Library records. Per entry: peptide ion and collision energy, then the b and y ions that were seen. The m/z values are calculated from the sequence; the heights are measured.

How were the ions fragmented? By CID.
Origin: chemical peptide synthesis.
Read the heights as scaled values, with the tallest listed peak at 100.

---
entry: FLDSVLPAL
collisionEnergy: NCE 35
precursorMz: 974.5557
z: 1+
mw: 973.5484
mz: [300.192,376.187,413.276,463.219,512.344,562.287,599.376,675.371,714.403,772.424,827.487,843.461]
intensity: [6,9,2,2,2,10,1,100,2,3,17,19]
ann: ["y(3)","b(3)","y(4)","b(4)","y(5)","b(5)","y(6)","b(6)","y(7)","b(7)","y(8)","b(8)"]

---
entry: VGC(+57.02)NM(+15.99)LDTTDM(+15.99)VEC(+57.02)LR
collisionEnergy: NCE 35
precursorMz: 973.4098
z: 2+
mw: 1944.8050
mz: [288.203,431.171,448.234,577.276,578.206,628.268,676.345,691.290,758.328,806.317,815.349,823.380,895.365,907.365,923.876,938.407,1008.412,1039.455,1123.439,1140.502,1255.529,1270.475,1368.613,1369.543,1498.586,1515.649,1629.692,1658.616,1771.701]
intensity: [3,6,35,56,15,3,26,12,3,41,6,44,21,18,35,56,9,62,29,94,100,9,44,38,24,15,9,6,12]
ann: ["y(2)","b(4)","y(3)","y(4)","b(5)","y(10)++","y(5)","b(6)","y(12)++","b(7)","y(13)++","y(6)","y(14)++","b(8)","y(15)++","y(7)","b(9)","y(8)","b(10)","y(9)","y(10)","b(11)","y(11)","b(12)","b(13)","y(12)","y(13)","b(14)","b(15)"]

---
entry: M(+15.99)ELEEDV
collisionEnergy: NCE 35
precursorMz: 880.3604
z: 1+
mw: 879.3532
mz: [277.085,362.156,390.169,491.198,519.212,604.282,648.255,733.325,763.281]
intensity: [4,2,15,4,25,14,40,3,100]
ann: ["b(2)","y(3)","b(3)","y(4)","b(4)","y(5)","b(5)","y(6)","b(6)"]

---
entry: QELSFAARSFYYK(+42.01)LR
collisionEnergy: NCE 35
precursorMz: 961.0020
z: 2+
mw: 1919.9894
mz: [288.203,371.193,458.309,569.288,621.372,658.859,676.330,732.393,775.909,784.435,817.404,832.451,873.946,896.973,903.468,931.504,990.500,1018.536,1137.569,1245.674,1300.632,1463.695,1633.801,1746.885]
intensity: [1,4,5,3,6,6,3,6,6,13,5,100,2,5,12,14,2,33,6,1,13,12,5,16]
ann: ["y(2)","b(3)","y(3)","b(10)++","y(4)","y(10)++","b(6)","y(11)++","y(12)++","y(5)","b(13)++","y(13)++","b(14)++","y(14)++","b(8)","y(6)","b(9)","y(7)","b(10)","y(9)","b(11)","b(12)","b(13)","b(14)"]

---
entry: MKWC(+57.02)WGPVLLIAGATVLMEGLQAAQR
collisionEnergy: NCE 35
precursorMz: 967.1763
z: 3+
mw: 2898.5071
mz: [303.178,374.215,396.670,425.180,436.733,445.252,446.222,473.707,502.253,523.241,558.795,573.310,579.783,606.253,608.329,636.325,686.394,692.867,694.372,728.386,743.416,756.896,758.401,792.332,814.943,842.939,849.353,871.485,872.458,892.473,928.027,946.406,949.015,977.561,1003.499,1014.535,1026.088,1045.475,1054.598,1079.057,1107.567,1116.583,1147.638,1158.559,1164.109,1215.651,1228.139,1263.657,1271.643,1299.176,1316.699,1320.693,1363.205,1384.727,1387.736,1444.758,1455.764,1512.785,1515.795,1583.823,1783.939]
intensity: [10,24,2,1,1,50,9,3,2,2,3,37,2,2,3,3,23,2,3,3,64,6,4,7,3,7,6,4,35,17,3,8,41,3,33,7,4,7,3,45,33,33,3,8,34,9,100,64,6,56,4,4,42,4,2,2,3,1,1,2,2]
ann: ["y(2)","y(3)","b(5)++","b(6)++","y(8)++","y(4)","b(3)","b(7)++","y(9)++","b(8)++","y(10)++","y(5)","b(9)++","b(4)","y(11)++","b(10)++","y(6)","b(11)++","y(13)++","b(12)++","y(7)","b(13)++","y(15)++","b(5)","y(16)++","b(15)++","b(6)","y(17)++","y(8)","b(16)++","y(18)++","b(7)","b(17)++","y(19)++","y(9)","b(18)++","y(20)++","b(8)","y(21)++","b(19)++","b(20)++","y(10)","y(22)++","b(9)","b(21)++","y(11)","b(22)++","b(23)++","b(10)","b(24)++","y(12)","y(24)++","b(25)++","b(11)","y(13)","y(14)","b(12)","b(13)","y(15)","b(14)","b(16)"]

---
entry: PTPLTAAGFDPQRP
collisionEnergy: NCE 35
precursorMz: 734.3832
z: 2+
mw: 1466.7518
mz: [272.172,400.230,409.245,497.283,510.292,581.329,586.807,612.310,635.333,652.366,676.852,685.857,709.388,759.378,816.400,856.456,887.437,958.474,971.483,1059.522,1068.536,1172.606,1196.595,1269.659]
intensity: [2,5,4,72,5,7,1,18,85,18,100,4,5,12,50,10,29,19,39,18,4,2,2,15]
ann: ["y(2)","y(3)","b(4)","y(4)","b(5)","b(6)","y(11)++","y(5)","y(12)++","b(7)","b(13)++","y(13)++","b(8)","y(6)","y(7)","b(9)","y(8)","y(9)","b(10)","y(10)","b(11)","y(11)","b(12)","y(12)"]

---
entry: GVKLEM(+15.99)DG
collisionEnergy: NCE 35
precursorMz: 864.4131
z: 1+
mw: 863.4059
mz: [285.192,338.102,398.276,467.144,527.319,580.228,674.354,708.323,789.381,807.392]
intensity: [2,9,24,4,59,25,32,77,100,3]
ann: ["b(3)","y(3)","b(4)","y(4)","b(5)","y(5)","b(6)","y(6)","b(7)","y(7)"]

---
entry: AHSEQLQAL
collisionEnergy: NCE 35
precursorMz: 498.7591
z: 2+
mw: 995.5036
mz: [203.139,331.198,397.693,425.178,433.212,444.282,553.237,666.321,794.379,865.416]
intensity: [19,7,11,5,100,5,6,12,43,15]
ann: ["y(2)","y(3)","b(7)++","b(4)","b(8)++","y(4)","b(5)","b(6)","b(7)","b(8)"]

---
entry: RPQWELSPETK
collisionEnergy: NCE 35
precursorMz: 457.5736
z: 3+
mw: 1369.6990
mz: [237.632,248.160,254.161,281.148,284.653,337.690,349.174,382.220,402.211,405.716,449.233,474.256,495.251,497.759,559.280,561.288,562.280,568.299,612.804,674.372,697.342,803.415,810.426,897.458]
intensity: [14,7,88,21,12,30,100,16,9,88,86,70,9,2,95,84,30,56,21,84,35,7,12,5]
ann: ["y(4)++","y(2)","b(2)","y(5)++","b(4)++","y(6)++","b(5)++","b(3)","y(7)++","b(6)++","b(7)++","y(4)","y(8)++","b(8)++","y(9)++","y(5)","b(9)++","b(4)","b(10)++","y(6)","b(5)","y(7)","b(6)","b(7)"]

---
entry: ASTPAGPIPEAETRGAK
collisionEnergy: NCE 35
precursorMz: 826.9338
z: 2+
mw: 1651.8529
mz: [479.751,532.320,584.820,613.330,648.849,661.363,689.852,695.372,697.375,732.400,747.899,753.881,791.415,861.442,921.468,958.495,1071.579,1121.547,1168.632,1225.654,1296.691,1378.696,1393.743,1506.755]
intensity: [6,6,2,16,3,3,1,3,100,8,20,2,3,1,2,57,2,2,18,13,3,1,6,2]
ann: ["y(9)++","y(5)","y(11)++","y(12)++","y(13)++","y(6)","b(14)++","b(8)","y(14)++","y(7)","y(15)++","b(16)++","y(16)++","y(8)","b(10)","y(9)","y(10)","b(12)","y(11)","y(12)","y(13)","b(14)","y(14)","b(16)"]

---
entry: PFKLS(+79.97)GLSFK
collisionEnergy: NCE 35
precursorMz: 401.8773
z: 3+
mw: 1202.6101
mz: [147.113,243.657,373.223,381.213,480.252,553.786]
intensity: [25,12,50,50,62,100]
ann: ["y(1)","b(4)++","b(3)","y(3)","y(8)++","y(9)++"]

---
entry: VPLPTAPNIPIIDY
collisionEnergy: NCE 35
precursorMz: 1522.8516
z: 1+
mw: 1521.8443
mz: [579.350,620.329,733.413,790.446,903.530,944.509,1000.583,1015.546,1113.667,1213.646,1226.751,1326.730,1341.778,1423.783]
intensity: [2,29,2,7,73,53,16,13,20,49,58,9,100,7]
ann: ["b(6)","y(5)","y(6)","b(8)","b(9)","y(8)","b(10)","y(9)","b(11)","y(11)","b(12)","y(12)","b(13)","y(13)"]

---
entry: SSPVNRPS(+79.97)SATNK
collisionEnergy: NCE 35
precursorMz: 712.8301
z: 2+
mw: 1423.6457
mz: [261.156,362.203,371.193,433.241,485.235,520.273,527.737,532.232,577.272,582.756,625.798,639.777,641.337,669.314,687.271,784.324,905.388,940.425,992.420,1054.468,1063.457,1153.536,1164.505,1250.589,1278.547]
intensity: [3,5,2,4,1,11,3,1,44,3,31,7,100,8,6,10,2,2,1,3,3,2,2,1,3]
ann: ["y(2)","y(3)","b(4)","y(4)","b(5)","y(5)","y(9)++","b(10)++","y(10)++","b(11)++","y(11)++","b(12)++","b(6)","y(12)++","y(6)","y(7)","b(8)","y(8)","b(9)","y(9)","b(10)","y(10)","b(11)","y(11)","b(12)"]